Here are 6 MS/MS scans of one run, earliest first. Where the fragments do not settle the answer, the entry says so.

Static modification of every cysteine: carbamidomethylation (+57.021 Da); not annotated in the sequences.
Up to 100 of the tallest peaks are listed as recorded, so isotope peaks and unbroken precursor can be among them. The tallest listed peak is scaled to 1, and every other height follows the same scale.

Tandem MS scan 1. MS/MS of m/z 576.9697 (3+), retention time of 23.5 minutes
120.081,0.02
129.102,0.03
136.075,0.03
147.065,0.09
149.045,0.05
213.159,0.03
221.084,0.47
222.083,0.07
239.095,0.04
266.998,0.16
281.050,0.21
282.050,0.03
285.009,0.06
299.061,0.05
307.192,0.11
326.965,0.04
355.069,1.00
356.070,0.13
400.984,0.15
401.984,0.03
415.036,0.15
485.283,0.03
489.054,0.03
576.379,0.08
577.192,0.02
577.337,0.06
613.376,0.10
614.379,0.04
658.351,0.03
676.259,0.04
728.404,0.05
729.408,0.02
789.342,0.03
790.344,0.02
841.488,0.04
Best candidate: M(ox)QDDAVIVLDPVNRK (0.90)
What each peak is:
y1-H2O 129.102
y5 2+ 307.192
y5 613.376
y5 13C 614.379
b6 676.259
y6 728.404
y6 13C 729.408
b7 789.342
b7 13C 790.344
y7 841.488

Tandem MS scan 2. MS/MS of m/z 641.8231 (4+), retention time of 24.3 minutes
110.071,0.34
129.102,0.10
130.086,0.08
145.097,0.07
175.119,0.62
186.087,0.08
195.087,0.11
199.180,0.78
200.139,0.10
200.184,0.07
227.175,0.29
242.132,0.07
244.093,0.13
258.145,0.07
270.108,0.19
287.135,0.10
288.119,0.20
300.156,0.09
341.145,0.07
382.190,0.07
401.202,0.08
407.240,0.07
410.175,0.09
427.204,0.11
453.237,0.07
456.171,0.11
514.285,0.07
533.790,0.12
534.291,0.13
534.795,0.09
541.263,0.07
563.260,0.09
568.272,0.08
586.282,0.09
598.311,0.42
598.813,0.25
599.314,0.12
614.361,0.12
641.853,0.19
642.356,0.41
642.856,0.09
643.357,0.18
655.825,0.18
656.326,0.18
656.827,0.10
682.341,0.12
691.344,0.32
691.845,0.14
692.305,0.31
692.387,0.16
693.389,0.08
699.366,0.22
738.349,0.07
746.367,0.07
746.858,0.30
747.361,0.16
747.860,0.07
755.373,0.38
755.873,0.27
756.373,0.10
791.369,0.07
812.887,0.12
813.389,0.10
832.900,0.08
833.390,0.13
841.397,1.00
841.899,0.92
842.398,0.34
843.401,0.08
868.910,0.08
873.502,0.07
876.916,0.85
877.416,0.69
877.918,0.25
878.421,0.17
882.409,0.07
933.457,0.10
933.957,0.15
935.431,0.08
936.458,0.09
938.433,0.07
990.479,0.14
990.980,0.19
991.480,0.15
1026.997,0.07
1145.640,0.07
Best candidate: LLADTANLAGDQADELREQIHDR (0.50); LLADTANLAGDQADELREQLHDR (0.50)
What each peak is, assuming the first:
H immonium 110.071
y1 175.119
internal AN 186.087
a2 199.180
a2 13C 200.184
b2 227.175
internal DQ 244.093
internal ADT-H2O 270.108
internal TAN 287.135
internal ADT 288.119
internal LAD 300.156
internal LADT 401.202
y3-NH3 410.175
y3 427.204
b5 514.285
y8 2+ 533.790
y8 2+ 13C 534.291
y8 2+ 13C2 534.795
y9 2+ 598.311
y9 2+ 13C 598.813
y9 2+ 13C2 599.314
y10 2+ 655.825
y10 2+ 13C 656.326
y10 2+ 13C2 656.827
b7-NH3 682.341
y11 2+ 691.344
y11 2+ 13C 691.845
b7 699.366
y12-H2O 2+ 746.367
y12-NH3 2+ 746.858
y12-NH3 2+ 13C 747.361
y12-NH3 2+ 13C2 747.860
y12 2+ 755.373
y12 2+ 13C 755.873
y12 2+ 13C2 756.373
y13 2+ 812.887
y13 2+ 13C 813.389
y14 2+ 841.397
y14 2+ 13C 841.899
y14 2+ 13C2 842.398
y15 2+ 876.916
y15 2+ 13C 877.416
y15 2+ 13C2 877.918
y15 2+ 13C3 878.421
y16 2+ 933.457
y16 2+ 13C 933.957
y7-NH3 936.458
y17 2+ 990.479
y17 2+ 13C 990.980
y17 2+ 13C2 991.480

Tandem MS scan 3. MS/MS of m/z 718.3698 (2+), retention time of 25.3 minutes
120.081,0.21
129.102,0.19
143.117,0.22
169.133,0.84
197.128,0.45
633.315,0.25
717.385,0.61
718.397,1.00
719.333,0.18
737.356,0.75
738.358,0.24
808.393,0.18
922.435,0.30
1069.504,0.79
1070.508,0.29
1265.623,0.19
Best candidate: GIPVFNAPYSNTR (0.90)
What each peak is:
F immonium 120.081
a2 143.117
internal PV-CO 169.133
internal PV 197.128
y11 2+ 633.315
y6 737.356
y6 13C 738.358
y7 808.393
y8 922.435
y9 1069.504
y9 13C 1070.508
y11 1265.623

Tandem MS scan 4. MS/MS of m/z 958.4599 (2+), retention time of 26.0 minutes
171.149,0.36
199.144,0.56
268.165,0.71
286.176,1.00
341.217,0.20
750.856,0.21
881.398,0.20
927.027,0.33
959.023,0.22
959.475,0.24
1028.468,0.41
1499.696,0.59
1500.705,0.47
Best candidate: VVSMPSTSVFDAQDAAYK (0.90)
What each peak is:
a2 171.149
b2 199.144
b3-H2O 268.165
b3 286.176
y8 881.398
y9 1028.468
y14 1499.696
y14 13C 1500.705

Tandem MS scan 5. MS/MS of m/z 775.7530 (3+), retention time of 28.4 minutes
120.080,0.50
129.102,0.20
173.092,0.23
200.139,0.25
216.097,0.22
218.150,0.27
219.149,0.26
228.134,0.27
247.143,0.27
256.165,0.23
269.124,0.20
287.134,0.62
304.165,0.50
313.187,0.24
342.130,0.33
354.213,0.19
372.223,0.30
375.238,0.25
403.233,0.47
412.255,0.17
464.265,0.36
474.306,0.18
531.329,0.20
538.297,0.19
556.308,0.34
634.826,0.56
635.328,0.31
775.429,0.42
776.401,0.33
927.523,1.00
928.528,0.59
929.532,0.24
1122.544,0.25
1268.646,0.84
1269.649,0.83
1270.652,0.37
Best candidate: ATGGIGVVGVFVPEDPGAKNELAK (0.90)
What each peak is:
F immonium 120.080
y1-H2O 129.102
b2 173.092
y2-H2O 200.139
internal TGG 216.097
y2 218.150
internal VF-CO 219.149
internal GGI 228.134
internal VF 247.143
internal GVV 256.165
b4-H2O 269.124
b4 287.134
internal GVF 304.165
internal GVVG 313.187
internal PED 342.130
internal PGAK 354.213
internal VGVF 403.233
y9 2+ 464.265
b7-H2O 538.297
b7 556.308
y12 2+ 634.826
y12 2+ 13C 635.328
y9 927.523
y9 13C 928.528
y9 13C2 929.532
y12 1268.646
y12 13C 1269.649
y12 13C2 1270.652

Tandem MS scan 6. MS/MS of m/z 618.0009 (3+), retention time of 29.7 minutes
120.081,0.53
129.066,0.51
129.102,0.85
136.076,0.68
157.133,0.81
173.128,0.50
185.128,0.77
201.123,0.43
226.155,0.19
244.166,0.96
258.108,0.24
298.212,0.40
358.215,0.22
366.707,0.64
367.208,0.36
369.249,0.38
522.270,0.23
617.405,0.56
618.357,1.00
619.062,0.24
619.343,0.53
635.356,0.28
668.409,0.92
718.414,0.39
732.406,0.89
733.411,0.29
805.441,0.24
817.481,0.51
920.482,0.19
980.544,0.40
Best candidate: AIIALTESGYTPLIM(ox)SR (0.90)
What each peak is:
Y immonium 136.076
a2 157.133
b2 185.128
b3 298.212
y6 2+ 366.707
y6 2+ 13C 367.208
b4 369.249
y4 522.270
y5 635.356
y6-CH4SO 668.409
y6 732.406
y6 13C 733.411

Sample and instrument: Metaproteomic analysis of biological traces recovered from historical garments to identify proteins from humans, microbes and other organisms. Thirteen textile samples were analysed. Sample details: material: biological traces on historical clothing; extract: SDS-PAGE single band, trypsin digest. The proteins were cleaved with trypsin. These spectra were measured on Orbitrap Astral.